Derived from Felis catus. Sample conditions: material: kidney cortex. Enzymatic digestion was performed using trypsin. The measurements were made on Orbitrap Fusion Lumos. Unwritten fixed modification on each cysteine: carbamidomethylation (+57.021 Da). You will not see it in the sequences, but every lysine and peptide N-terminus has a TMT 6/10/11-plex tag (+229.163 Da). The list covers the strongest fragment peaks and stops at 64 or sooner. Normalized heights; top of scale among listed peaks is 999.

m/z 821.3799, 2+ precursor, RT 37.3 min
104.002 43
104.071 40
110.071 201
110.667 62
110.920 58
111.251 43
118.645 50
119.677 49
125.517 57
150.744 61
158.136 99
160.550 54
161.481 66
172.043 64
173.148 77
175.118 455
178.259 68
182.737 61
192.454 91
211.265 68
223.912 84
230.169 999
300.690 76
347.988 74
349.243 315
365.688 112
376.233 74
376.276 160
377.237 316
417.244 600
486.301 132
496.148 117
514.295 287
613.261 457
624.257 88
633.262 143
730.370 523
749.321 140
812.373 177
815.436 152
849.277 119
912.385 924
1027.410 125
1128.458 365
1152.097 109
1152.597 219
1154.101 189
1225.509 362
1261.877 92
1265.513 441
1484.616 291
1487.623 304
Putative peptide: FHTDYGCDIER
Chance of being right: 99%
Molecular formula: C68[13C]4H105N18[15N]O23S
Monoisotopic mass: 1640.7456 Da
Precursor mass error: -0.2 ppm
Share of listed intensity explained: 69%
Bond coverage: 7 of 10
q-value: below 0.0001
Stretches of unproven order: G6-D8, I9-E10
Matched peaks:
| m/z | ion |
|---|---|
| 110.071 | immonium H |
| 175.118 | y1 |
| 230.169 | whole tag |
| 349.243 | a1 |
| 377.237 | b1 |
| 417.244 | y3 |
| 486.301 | a2 |
| 496.148 | DYGC internal |
| 514.295 | b2 |
| 613.261 | b8^2+ |
| 624.257 | y10-H2O^2+ |
| 633.262 | y10^2+ |
| 730.370 | b4 |
| 749.321 | y6 |
| 812.373 | parent-H2O^2+ |
| 912.385 | y7 |
| 1027.410 | y8 |
| 1128.458 | y9 |
| 1225.509 | b8 |
| 1265.513 | y10 |